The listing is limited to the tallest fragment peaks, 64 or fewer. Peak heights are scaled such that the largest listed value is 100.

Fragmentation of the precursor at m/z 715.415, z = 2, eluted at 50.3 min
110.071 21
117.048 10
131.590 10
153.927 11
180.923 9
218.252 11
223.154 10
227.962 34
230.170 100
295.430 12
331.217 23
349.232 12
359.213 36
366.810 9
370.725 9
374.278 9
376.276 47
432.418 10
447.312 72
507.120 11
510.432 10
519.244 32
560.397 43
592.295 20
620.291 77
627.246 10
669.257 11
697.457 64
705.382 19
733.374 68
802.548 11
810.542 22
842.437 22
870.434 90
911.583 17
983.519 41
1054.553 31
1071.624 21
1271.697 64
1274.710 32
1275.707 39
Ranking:
1. (tmt)-EC(cam)TIHLAK(tmt) (prob. 0.99)
Elemental formula: C57[13C]8H110N14[15N]2O17S | Theoretical neutral mass: 1428.8165 Da | Cleavages seen: 7 of 7 | Protein match: Large ribosomal subunit protein eL31 (RpL31, Q9V597) | Organism: Drosophila melanogaster | Precursor neutral mass: 1428.815 Da | Order not fixed by the main ion series: none
Ions assigned: [(110.071, "imm. H"), (230.170, "intact tag"), (331.217, "a1"), (349.232, "y4++"), (359.213, "b1"), (376.276, "y1"), (447.312, "y2"), (519.244, "b2"), (560.397, "y3"), (592.295, "a3"), (620.291, "b3"), (697.457, "y4"), (705.382, "a4"), (733.374, "b4"), (810.542, "y5"), (842.437, "a5"), (870.434, "b5"), (911.583, "y6"), (983.519, "b6"), (1054.553, "b7"), (1071.624, "y7")]

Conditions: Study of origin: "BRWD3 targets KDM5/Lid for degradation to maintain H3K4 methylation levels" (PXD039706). Taxonomy: Drosophila melanogaster. Sample details: material: embryos; time: 18-24 h after egg laying; extract: anti-HA immunoprecipitation; mixed conditions: BRWD3-HA IP and Oregon-R control IP, 3 replicates each. Cleaved with trypsin. The peptide ions were fragmented by HCD; the mass spectrometer was Orbitrap Fusion.